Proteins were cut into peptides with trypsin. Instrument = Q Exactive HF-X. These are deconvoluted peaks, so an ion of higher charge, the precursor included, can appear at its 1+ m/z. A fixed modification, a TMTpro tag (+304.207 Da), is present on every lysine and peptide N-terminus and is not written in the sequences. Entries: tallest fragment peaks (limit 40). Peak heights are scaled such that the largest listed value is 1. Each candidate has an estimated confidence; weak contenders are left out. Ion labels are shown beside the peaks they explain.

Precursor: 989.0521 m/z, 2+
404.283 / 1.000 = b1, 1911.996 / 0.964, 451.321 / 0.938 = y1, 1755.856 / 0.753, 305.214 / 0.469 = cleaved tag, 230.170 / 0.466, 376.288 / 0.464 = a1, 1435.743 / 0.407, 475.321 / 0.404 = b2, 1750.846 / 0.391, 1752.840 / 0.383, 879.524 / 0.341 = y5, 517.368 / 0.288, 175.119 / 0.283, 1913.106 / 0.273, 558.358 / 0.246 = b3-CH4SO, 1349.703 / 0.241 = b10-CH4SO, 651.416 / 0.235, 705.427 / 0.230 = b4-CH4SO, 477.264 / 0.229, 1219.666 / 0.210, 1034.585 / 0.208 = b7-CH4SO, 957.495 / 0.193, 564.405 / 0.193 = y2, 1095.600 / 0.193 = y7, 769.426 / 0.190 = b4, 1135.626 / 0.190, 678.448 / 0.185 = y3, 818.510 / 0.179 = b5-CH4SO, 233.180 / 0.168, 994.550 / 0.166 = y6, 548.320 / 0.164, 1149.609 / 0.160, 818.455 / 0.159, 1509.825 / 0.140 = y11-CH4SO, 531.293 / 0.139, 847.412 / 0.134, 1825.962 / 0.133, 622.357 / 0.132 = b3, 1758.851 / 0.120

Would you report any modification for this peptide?
Yes. Mods: oxidation on M3.

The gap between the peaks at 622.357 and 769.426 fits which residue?
A residue mass of 147.068, that of phenylalanine (F), matches the observed gap of 147.069.

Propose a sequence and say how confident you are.
- VAM[Oxidation]FLTDSNNIK, probability 99%

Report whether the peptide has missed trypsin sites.
It has none.

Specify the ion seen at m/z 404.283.
Peak m/z 404.283 -> b1: the first residue (V), charge 1+.

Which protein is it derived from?
Lysine--tRNA ligase (KARS1, Q15046), residues 554 to 565.

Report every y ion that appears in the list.
y1, y2, y3, y5, y6 and y7.